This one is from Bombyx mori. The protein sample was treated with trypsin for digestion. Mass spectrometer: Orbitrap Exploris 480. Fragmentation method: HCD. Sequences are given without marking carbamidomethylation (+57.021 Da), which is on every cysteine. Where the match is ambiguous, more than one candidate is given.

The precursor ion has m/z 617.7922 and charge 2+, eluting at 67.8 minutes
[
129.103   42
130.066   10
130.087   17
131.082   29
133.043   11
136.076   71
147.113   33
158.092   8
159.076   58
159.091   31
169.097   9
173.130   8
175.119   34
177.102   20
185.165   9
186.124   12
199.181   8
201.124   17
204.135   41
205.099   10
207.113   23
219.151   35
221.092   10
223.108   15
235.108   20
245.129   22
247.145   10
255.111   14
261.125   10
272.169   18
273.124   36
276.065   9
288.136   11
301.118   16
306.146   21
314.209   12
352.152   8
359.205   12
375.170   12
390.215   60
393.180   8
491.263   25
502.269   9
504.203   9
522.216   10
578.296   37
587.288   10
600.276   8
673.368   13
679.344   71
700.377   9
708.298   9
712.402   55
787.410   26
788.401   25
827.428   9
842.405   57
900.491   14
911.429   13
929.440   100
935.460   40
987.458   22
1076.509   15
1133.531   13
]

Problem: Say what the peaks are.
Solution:
147.113,y1
204.135,y2
390.215,y3
491.263,y4
578.296,y5
679.344,y6
842.405,y7
929.440,y8
1076.509,y9
1133.531,y10
159.076,b2
306.146,b3
393.180,b4
129.103,y1-18
130.087,y1-17
186.124,y2-18
911.429,y8-18
288.136,b3-18
375.170,b4-18
131.082,a2
177.102,internal GF-28
205.099,internal GF
207.113,internal FS-28
235.108,internal FS
352.152,internal SYT
136.076,imm(Y)
159.091,imm(W)

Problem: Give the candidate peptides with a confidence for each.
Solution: TGFSYTSTWGK
Confidence: firm, 99%
Probable co-eluting peptide: YGLLSLTSSHR (2+, m/z 617.33): y1 175.119, b2 221.092, y5 587.288, y6 700.377, y7 787.410, y8 900.491